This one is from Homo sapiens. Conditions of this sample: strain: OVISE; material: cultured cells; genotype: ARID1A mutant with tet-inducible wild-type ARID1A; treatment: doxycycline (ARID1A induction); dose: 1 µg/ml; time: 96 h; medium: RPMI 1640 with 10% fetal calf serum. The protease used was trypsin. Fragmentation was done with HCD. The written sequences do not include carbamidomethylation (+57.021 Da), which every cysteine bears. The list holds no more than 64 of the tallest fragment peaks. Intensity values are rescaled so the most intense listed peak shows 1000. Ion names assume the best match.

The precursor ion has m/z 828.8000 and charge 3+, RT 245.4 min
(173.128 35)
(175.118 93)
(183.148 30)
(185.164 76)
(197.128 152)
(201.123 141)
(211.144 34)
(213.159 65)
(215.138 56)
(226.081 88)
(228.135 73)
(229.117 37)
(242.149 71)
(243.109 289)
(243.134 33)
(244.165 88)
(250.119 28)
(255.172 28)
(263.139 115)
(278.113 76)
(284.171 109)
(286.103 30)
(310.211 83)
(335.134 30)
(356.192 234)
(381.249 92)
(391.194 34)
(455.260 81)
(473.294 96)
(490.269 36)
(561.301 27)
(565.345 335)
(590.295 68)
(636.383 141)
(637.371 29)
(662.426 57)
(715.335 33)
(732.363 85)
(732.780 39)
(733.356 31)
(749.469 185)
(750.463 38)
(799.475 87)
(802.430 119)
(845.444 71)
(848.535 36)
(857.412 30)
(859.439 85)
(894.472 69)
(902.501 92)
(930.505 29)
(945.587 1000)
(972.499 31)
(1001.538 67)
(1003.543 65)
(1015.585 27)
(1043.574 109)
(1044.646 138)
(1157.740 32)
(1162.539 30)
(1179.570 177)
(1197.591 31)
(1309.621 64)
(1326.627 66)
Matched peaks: 945.587 = y9; 565.345 = y5; 243.109 = b2; 356.192 = b3; 749.469 = y7; 1179.570 = b10; 197.128 = int. VP; 636.383 = y6; 1044.646 = y10; 284.171 = y2; 473.294 = y9(2+); 381.249 = int. PVLA; 226.081 = b2-17; 732.363 = b6; 310.211 = int. LVP; 455.260 = b4; 185.164 = int. LV-28; 278.113 = int. NY; 845.444 = b7; 242.149 = int. QL; 1326.627 = b11; 213.159 = int. LV; 1309.621 = b11-17; 848.535 = y8; 391.194 = int. NYI; 715.335 = b6-17; 1157.740 = y11; 335.134 = int. YNG; 1162.539 = b10-17; 250.119 = int. NY-28
Likeliest peptide: NQLVNYIYNGFLVPVLAPALHK via the M+1 peak [high, 90%]
Modified residues: none
Monoisotopic mass: 2482.3737 Da
Organism: Homo sapiens